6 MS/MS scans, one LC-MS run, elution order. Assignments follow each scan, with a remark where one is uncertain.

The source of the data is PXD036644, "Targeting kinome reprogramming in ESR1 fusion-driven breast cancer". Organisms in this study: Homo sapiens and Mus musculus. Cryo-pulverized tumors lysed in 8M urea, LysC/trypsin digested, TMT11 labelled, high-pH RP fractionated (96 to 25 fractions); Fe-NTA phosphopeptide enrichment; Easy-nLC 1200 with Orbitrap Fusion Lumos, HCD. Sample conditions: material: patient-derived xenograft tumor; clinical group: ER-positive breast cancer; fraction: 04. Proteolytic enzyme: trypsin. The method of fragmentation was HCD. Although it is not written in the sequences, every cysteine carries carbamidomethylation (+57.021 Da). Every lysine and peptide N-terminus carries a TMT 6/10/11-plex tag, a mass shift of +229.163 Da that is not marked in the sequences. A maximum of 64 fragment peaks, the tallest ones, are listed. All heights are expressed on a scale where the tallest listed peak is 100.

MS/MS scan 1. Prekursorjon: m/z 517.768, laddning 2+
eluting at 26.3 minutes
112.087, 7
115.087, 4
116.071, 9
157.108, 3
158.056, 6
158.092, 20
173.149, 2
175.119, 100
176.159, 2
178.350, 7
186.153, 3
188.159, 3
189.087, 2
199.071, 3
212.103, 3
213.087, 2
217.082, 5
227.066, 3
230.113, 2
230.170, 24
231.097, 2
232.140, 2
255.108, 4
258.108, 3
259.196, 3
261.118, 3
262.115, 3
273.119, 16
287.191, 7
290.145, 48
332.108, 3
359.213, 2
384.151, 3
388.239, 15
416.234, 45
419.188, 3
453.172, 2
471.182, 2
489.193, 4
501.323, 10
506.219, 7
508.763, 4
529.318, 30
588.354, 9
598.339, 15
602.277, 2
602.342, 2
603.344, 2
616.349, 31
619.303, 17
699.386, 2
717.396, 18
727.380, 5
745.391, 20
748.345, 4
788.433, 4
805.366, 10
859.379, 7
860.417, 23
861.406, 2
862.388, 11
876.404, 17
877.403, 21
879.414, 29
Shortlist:
  GELSEDR (99%)
Assigned peaks: immonium R-NH3 = 112.09; y1-H2O = 157.11; y1-NH3 = 158.09; y1 = 175.12; internal SE-CO = 189.09; internal SE-H2O = 199.07; internal SE = 217.08; cleaved tag = 230.17; a1 = 259.20; y2-NH3 = 273.12; b1 = 287.19; y2 = 290.15; internal SED = 332.11; a2 = 388.24; b2 = 416.23; y3 = 419.19; y4-NH3 = 489.19; a3 = 501.32; y4 = 506.22; parent-H2O²⁺ = 508.76; b3 = 529.32; a4 = 588.35; b4-H2O = 598.34; y5-NH3 = 602.28; b4 = 616.35; y5 = 619.30; a5 = 717.40; b5-H2O = 727.38; b5 = 745.39; y6 = 748.35; b6 = 860.42

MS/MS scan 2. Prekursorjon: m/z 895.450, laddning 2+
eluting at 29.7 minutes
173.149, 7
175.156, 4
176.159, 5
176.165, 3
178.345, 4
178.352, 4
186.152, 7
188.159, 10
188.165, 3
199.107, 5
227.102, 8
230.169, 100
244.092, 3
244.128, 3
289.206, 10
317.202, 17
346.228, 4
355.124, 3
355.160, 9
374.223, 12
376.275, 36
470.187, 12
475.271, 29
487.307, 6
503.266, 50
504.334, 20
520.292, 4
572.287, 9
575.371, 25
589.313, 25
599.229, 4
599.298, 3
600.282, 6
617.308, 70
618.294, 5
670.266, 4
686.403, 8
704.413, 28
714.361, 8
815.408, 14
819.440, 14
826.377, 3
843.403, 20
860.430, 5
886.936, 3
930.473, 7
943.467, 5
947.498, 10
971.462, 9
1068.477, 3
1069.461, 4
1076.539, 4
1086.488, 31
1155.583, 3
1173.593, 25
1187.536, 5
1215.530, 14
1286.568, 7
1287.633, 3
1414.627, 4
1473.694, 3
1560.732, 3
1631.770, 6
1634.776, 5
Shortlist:
  SGENPEQDEAQK (99%)
Assigned peaks: internal PE-CO = 199.11; internal PE = 227.10; cleaved tag = 230.17; internal EN = 244.09; a1 = 289.21; b1 = 317.20; a2 = 346.23; internal PEQ = 355.16; b2 = 374.22; y1 = 376.28; internal ENPE = 470.19; a3 = 475.27; y2-NH3 = 487.31; b3 = 503.27; y2 = 504.33; y3 = 575.37; a4 = 589.31; internal PEQDE = 599.23; b4-H2O = 599.30; b4-NH3 = 600.28; b4 = 617.31; internal PEQDEA = 670.27; y4-H2O = 686.40; y4 = 704.41; b5 = 714.36; a6 = 815.41; y5 = 819.44; b6-NH3 = 826.38; b6 = 843.40; parent-NH3²⁺ = 886.94; y6-NH3 = 930.47; a7 = 943.47; y6 = 947.50; b7 = 971.46; b8-H2O = 1068.48; b8-NH3 = 1069.46; y7 = 1076.54; b8 = 1086.49; y8-H2O = 1155.58; y8 = 1173.59; a9 = 1187.54; b9 = 1215.53; b10 = 1286.57; y9 = 1287.63; b11 = 1414.63; y11 = 1473.69

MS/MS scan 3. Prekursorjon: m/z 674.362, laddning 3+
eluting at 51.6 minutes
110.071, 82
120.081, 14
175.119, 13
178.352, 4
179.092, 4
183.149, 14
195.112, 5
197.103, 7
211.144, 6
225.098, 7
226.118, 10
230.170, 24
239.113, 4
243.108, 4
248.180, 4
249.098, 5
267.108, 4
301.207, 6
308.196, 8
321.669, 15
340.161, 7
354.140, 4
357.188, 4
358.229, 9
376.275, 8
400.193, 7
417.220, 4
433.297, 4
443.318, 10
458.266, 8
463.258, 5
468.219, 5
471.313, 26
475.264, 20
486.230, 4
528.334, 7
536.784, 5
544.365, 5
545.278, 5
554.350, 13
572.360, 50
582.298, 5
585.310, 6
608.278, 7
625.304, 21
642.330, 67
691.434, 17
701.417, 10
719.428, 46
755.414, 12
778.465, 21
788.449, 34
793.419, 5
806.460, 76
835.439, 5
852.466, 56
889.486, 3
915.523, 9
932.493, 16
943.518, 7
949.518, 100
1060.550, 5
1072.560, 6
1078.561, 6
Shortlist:
  AGLTFSHEPPLPQNQR (99%)
Assigned peaks: immonium H = 110.07; immonium F = 120.08; y1 = 175.12; internal PL-CO = 183.15; internal PP = 195.11; internal SH-CO = 197.10; internal PL = 211.14; internal SH = 225.10; internal PQ = 226.12; cleaved tag = 230.17; internal HE-CO = 239.11; internal QN = 243.11; internal HE-H2O = 249.10; internal HE = 267.11; b1 = 301.21; internal PPL = 308.20; y5²⁺ = 321.67; internal PQN = 340.16; internal SHE = 354.14; b2 = 358.23; y3-NH3 = 400.19; y3 = 417.22; a3 = 443.32; b7-H2O²⁺ = 463.26; internal PQNQ = 468.22; b3 = 471.31; y8²⁺ = 475.26; b8²⁺ = 536.78; a4 = 544.37; y4 = 545.28; b4-H2O = 554.35; b4 = 572.36; b9²⁺ = 585.31; y5-NH3 = 625.30; y5 = 642.33; a5 = 691.43; b5-H2O = 701.42; b5 = 719.43; y6 = 755.41; a6 = 778.47; b6-H2O = 788.45; b6 = 806.46; y7-NH3 = 835.44; y7 = 852.47; a7 = 915.52; y8-NH3 = 932.49; b7 = 943.52; y8 = 949.52; y9-H2O = 1060.55; b8 = 1072.56; y9 = 1078.56

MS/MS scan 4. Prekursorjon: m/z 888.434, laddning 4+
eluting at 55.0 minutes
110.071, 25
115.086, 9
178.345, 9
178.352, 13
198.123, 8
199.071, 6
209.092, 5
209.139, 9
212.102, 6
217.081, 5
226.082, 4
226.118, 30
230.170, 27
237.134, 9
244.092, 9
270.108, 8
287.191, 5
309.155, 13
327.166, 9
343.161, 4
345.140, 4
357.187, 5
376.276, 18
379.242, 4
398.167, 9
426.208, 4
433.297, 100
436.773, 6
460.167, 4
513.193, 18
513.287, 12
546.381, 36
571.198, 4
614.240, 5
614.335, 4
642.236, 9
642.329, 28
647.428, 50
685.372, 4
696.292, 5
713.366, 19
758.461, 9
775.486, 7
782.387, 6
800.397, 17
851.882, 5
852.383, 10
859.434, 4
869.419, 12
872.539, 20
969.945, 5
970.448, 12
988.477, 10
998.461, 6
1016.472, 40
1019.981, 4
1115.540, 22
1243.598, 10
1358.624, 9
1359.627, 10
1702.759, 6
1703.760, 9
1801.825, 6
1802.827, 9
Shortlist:
  GPEEASSEVQDTNEVHVPGDQDEPQTLGK (99%)
Assigned peaks: immonium H = 110.07; internal PQ-CO = 198.12; internal SE-H2O = 199.07; internal VH-CO = 209.14; internal SE = 217.08; internal PQ = 226.12; cleaved tag = 230.17; internal VH = 237.13; internal QD = 244.09; internal PGD = 270.11; b1 = 287.19; internal PQT-H2O = 309.16; internal PQT = 327.17; internal VQD = 343.16; internal QDT = 345.14; y1 = 376.28; y5-H2O²⁺ = 379.24; internal PGDQ = 398.17; y2 = 433.30; y6²⁺ = 436.77; internal DTNE = 460.17; internal PGDQD = 513.19; b3 = 513.29; y3 = 546.38; a4 = 614.34; internal PGDQDE = 642.24; b4 = 642.33; y4 = 647.43; a5 = 685.37; b5 = 713.37; y5-NH3 = 758.46; y5 = 775.49; b6-H2O = 782.39; b6 = 800.40; b7-H2O = 869.42; y6 = 872.54; b16²⁺ = 969.95; b16²⁺+i = 970.45; a8 = 988.48; b8-H2O = 998.46; b8 = 1016.47; b9 = 1115.54; b10 = 1243.60; b11 = 1358.62; b11+i = 1359.63; b14 = 1702.76; b14+i = 1703.76; b15 = 1801.83; b15+i = 1802.83

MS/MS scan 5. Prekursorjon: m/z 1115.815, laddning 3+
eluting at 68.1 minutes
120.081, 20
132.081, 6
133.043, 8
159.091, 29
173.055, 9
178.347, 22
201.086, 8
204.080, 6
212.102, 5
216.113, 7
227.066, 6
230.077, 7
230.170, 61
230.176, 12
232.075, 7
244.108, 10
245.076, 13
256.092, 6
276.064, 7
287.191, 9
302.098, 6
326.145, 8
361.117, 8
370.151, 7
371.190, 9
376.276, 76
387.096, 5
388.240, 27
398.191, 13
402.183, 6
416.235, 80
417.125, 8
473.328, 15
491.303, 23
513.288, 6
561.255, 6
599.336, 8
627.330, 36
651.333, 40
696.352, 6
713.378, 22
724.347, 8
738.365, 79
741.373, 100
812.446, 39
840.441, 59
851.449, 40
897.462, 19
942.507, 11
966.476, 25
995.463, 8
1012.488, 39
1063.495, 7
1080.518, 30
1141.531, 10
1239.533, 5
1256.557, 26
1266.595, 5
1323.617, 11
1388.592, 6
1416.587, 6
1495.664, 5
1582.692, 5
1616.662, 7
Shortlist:
  GEPNNVGDEDCAEFSGDGWNDLSCDK (99%)
Assigned peaks: immonium F = 120.08; immonium C(cam) = 133.04; immonium W = 159.09; internal GD = 173.06; internal AE = 201.09; internal CA-CO = 204.08; internal PN = 212.10; internal GW-CO = 216.11; internal DE-H2O = 227.07; internal ND = 230.08; cleaved tag = 230.17; internal CA = 232.08; internal GW = 244.11; internal DE = 245.08; internal DC = 276.06; b1 = 287.19; internal GDE = 302.10; internal PNN = 326.15; internal CAE = 361.12; y1 = 376.28; a2 = 388.24; b2 = 416.24; internal GDED = 417.13; y2 = 491.30; b3 = 513.29; a4 = 599.34; b4 = 627.33; y3 = 651.33; a5 = 713.38; b5-NH3 = 724.35; y4 = 738.37; b5 = 741.37; a6 = 812.45; b6 = 840.44; y5 = 851.45; b7 = 897.46; y6 = 966.48; b8-NH3 = 995.46; b8 = 1012.49; y7-NH3 = 1063.50; y7 = 1080.52; b9 = 1141.53; b10-NH3 = 1239.53; b10 = 1256.56; y8 = 1266.60; y9 = 1323.62; a11 = 1388.59; b11 = 1416.59; y11 = 1495.66; y12 = 1582.69; b13 = 1616.66

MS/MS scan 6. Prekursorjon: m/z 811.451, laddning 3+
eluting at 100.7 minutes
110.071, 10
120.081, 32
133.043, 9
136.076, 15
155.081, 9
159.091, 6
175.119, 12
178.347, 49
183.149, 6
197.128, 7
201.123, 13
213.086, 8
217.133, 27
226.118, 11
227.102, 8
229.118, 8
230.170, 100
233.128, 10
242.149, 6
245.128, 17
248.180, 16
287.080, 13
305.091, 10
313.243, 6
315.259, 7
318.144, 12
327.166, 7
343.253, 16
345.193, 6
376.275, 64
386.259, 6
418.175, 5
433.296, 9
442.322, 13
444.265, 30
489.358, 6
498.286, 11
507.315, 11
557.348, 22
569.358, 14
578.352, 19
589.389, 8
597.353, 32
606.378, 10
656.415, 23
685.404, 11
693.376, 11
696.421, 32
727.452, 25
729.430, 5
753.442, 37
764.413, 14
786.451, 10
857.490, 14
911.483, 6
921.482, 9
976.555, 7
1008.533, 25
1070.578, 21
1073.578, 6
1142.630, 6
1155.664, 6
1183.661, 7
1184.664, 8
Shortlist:
  GPNVVGPYGLLQPFADAMK (50%)
  GPNVVGPYGILQPFADAMK (50%)
Assigned peaks (first sequence): immonium F = 120.08; immonium Y = 136.08; cleaved tag = 230.17; internal GPY = 318.14; y1 = 376.28; b3 = 498.29; y2 = 507.32; a4 = 569.36; y3 = 578.35; b4 = 597.35; y4 = 693.38; b5 = 696.42; b6 = 753.44; y5 = 764.41; y6 = 911.48; y7 = 1008.53; b9 = 1070.58; y18²⁺ = 1073.58; a10 = 1155.66; b10 = 1183.66; b10+i = 1184.66